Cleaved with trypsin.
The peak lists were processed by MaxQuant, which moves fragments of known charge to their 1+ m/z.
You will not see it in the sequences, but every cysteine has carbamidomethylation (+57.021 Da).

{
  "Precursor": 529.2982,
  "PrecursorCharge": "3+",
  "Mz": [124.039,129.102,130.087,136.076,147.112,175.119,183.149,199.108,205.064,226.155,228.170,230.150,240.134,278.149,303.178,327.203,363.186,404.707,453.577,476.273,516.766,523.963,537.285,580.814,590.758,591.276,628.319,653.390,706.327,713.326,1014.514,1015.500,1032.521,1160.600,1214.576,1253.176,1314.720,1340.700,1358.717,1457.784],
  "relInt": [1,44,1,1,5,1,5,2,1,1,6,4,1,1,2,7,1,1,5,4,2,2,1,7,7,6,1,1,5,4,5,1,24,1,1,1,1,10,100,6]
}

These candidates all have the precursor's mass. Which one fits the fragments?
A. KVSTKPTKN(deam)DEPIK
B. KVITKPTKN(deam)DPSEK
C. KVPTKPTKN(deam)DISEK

Best fit: C
The b and y ion matches total 4 for A, 5 for B and 11 for C.

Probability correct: 0.95
Annotation: y1 at 147.112, y3 at 363.186, y4 at 476.273, y6 at 706.327, y9 at 1032.521, y9 2+ at 516.766, y10 at 1160.600, y10 2+ at 580.814, y12 at 1358.717, y12 3+ at 453.577, y13 at 1457.784, b2 at 228.170, y1-H2O at 129.102, y1-NH3 at 130.087, y9-H2O at 1014.514, y9-NH3 at 1015.500, y12-H2O at 1340.700, internal-PT at 199.108, internal-KP at 226.155, internal-TK at 230.150, internal-PTK at 327.203